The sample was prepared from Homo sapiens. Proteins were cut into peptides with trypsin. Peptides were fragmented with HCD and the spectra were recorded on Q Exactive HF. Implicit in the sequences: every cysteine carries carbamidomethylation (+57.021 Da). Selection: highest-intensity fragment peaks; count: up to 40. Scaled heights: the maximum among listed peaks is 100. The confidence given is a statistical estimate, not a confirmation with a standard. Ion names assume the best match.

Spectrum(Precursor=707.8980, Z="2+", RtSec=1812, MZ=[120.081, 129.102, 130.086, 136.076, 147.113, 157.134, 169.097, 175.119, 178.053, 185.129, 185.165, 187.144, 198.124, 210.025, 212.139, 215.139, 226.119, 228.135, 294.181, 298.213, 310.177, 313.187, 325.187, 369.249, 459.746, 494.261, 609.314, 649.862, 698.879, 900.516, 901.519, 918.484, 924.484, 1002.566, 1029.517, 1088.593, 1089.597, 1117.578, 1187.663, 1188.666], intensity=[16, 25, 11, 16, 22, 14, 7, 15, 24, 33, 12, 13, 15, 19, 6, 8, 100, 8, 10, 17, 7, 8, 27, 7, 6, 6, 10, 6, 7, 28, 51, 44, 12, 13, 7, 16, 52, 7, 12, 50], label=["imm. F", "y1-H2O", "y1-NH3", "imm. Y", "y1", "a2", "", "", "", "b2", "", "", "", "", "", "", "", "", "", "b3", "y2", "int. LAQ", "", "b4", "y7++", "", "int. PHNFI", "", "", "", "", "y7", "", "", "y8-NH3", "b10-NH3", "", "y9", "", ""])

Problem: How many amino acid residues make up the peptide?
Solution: A total of 12 residues.

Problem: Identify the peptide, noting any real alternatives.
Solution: LALAQPHNFIYK (99%)